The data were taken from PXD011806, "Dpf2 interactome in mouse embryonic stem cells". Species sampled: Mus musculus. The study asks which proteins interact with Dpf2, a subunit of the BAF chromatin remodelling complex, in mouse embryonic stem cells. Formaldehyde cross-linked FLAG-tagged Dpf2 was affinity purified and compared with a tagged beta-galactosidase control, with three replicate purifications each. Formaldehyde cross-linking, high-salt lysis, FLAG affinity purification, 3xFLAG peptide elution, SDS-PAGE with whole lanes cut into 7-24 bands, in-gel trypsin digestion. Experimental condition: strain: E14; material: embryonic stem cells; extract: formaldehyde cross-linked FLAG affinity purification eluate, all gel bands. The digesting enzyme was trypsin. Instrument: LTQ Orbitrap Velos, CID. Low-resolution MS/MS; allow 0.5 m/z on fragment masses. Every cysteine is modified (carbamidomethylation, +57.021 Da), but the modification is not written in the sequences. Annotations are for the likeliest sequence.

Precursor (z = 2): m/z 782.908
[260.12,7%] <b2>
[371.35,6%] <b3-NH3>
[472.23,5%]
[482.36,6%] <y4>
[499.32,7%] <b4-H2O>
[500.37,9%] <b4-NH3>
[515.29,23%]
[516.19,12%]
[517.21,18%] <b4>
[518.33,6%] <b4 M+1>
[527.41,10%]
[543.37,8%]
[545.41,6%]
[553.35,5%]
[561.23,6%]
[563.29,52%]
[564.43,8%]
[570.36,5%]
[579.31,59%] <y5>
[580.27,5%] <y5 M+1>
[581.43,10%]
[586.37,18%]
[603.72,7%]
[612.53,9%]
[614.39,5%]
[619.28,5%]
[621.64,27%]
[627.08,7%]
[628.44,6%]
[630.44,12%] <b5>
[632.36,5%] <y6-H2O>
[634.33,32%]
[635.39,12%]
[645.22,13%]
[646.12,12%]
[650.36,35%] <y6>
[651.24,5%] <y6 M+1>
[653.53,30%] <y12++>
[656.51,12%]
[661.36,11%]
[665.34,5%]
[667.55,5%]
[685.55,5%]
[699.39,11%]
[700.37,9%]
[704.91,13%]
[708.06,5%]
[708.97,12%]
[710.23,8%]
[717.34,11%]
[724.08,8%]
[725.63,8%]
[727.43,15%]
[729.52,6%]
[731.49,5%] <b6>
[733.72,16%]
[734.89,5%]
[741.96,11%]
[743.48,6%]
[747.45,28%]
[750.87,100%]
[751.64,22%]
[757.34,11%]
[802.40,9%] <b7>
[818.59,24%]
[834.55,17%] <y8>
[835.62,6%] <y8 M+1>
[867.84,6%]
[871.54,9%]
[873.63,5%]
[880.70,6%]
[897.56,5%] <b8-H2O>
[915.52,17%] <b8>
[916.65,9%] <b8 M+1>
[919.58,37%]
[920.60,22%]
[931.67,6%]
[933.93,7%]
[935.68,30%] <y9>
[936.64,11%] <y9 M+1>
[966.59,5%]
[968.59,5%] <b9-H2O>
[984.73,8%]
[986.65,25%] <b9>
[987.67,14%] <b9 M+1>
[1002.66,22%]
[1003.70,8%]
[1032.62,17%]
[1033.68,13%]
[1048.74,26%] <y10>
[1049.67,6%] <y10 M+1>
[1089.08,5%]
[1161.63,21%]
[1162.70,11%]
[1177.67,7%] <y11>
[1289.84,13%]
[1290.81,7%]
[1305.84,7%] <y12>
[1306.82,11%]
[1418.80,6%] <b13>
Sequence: MQKEITALAPSTM(+15.99)K, likely, 70%; or another sequence or form, long shot, 30%
Observed mass: 1563.801 Da